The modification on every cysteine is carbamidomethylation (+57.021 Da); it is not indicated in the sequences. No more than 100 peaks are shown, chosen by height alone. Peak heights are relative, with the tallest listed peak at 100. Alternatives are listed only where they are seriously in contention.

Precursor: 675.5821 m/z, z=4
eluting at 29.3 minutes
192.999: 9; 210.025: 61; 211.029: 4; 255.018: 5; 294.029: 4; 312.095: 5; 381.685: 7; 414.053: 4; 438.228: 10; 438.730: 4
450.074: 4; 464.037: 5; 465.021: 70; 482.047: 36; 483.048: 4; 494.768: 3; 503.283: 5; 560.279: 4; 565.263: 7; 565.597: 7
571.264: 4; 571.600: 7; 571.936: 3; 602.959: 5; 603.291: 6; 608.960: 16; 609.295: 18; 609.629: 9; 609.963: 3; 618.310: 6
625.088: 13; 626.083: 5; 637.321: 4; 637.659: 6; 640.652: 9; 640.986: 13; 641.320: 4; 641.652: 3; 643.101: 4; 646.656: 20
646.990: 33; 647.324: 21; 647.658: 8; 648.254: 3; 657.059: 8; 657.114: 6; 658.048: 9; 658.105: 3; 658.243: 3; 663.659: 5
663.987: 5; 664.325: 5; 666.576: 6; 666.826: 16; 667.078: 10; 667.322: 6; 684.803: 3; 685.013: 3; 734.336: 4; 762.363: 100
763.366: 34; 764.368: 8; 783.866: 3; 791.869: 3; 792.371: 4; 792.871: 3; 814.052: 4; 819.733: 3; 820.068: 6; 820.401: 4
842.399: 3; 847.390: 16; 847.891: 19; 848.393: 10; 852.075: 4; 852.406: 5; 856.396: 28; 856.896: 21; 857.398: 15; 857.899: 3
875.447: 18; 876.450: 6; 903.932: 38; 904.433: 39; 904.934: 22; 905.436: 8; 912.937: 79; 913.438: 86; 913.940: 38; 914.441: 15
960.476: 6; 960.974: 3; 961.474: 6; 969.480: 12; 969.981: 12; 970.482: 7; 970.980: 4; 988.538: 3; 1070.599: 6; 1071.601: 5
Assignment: EIVTSNHFNHQEFQIISGDQDIK, probability 90%
Calculated mass: 2698.2987 Da
Precursor mass error: +0.2 ppm
Peak annotations: 503.283 y4+ | 618.310 y5+ | 762.363 y7+ | 381.685 y7++ | 875.447 y8+ | 438.228 y8++ | 988.538 y9+ | 494.768 y9++ | 819.733 y21+++ | 792.371 b13++ | 856.396 b14++ | 571.264 b14+++ | 912.937 b15++ | 608.960 b15+++ | 969.480 b16++ | 646.656 b16+++ | 814.052 b21+++ | 847.390 b14-H2O++ | 903.932 b15-H2O++ | 960.476 b16-H2O++ | 438.730 y8++ M+1 | 571.600 b14+++ M+1 | 571.936 b14+++ M+2 | 609.295 b15+++ M+1 | 609.629 b15+++ M+2 | 609.963 b15+++ M+3 | 646.990 b16+++ M+1 | 647.324 b16+++ M+2 | 647.658 b16+++ M+3 | 763.366 y7+ M+1 | 764.368 y7+ M+2 | 792.871 b13++ M+1 | 820.068 y21+++ M+1 | 820.401 y21+++ M+2 | 847.891 b14-H2O++ M+1 | 848.393 b14-H2O++ M+2 | 856.896 b14++ M+1 | 857.398 b14++ M+2 | 857.899 b14++ M+3 | 876.450 y8+ M+1 | 904.433 b15-H2O++ M+1 | 904.934 b15-H2O++ M+2 | 905.436 b15-H2O++ M+3 | 913.438 b15++ M+1 | 913.940 b15++ M+2 | 914.441 b15++ M+3 | 960.974 b16-H2O++ M+1 | 961.474 b16-H2O++ M+2 | 969.981 b16++ M+1 | 970.482 b16++ M+2 | 970.980 b16++ M+3

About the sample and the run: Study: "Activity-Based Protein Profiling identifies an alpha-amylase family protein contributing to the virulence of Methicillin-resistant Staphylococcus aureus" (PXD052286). The sample was sourced from Staphylococcus aureus. Sample details: strain: USA300 JE2; material: cells; medium: tryptic soy agar with 100 mM MgCl2; time: 24 h growth; extract: streptavidin enrichment of probe-labelled proteins. Proteins were proteolysed with trypsin. Spectra from LTQ Orbitrap, fragmentation method CID.